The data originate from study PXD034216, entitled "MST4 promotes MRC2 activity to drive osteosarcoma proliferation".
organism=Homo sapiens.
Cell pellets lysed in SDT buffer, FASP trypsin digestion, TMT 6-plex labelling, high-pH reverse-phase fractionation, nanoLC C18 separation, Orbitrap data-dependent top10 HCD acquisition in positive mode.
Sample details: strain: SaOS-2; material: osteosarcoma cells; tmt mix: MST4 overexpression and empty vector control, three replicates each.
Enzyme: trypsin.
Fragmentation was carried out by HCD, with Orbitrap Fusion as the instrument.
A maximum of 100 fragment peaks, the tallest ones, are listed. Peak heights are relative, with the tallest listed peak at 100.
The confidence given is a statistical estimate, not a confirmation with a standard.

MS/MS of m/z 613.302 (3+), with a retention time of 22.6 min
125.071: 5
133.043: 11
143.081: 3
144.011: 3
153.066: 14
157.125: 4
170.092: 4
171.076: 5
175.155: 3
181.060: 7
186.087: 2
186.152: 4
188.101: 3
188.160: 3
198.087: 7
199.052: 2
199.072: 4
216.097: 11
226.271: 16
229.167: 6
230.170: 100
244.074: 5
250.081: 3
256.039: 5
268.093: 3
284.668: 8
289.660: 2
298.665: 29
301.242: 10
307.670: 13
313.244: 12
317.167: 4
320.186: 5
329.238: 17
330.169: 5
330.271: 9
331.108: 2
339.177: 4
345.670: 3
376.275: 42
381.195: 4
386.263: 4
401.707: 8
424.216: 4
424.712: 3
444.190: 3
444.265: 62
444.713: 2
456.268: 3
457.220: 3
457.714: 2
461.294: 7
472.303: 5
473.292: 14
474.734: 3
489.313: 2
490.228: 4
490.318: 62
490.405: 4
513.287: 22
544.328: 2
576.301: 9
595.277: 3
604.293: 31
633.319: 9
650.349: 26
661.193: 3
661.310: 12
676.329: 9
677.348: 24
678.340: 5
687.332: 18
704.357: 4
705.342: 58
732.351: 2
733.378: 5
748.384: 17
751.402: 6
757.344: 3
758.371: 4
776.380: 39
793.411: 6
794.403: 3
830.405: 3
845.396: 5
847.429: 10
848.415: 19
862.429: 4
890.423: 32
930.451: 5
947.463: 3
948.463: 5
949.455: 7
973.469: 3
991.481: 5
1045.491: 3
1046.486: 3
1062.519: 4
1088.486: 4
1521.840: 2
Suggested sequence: no confident match
Observed mass: 1836.884 Da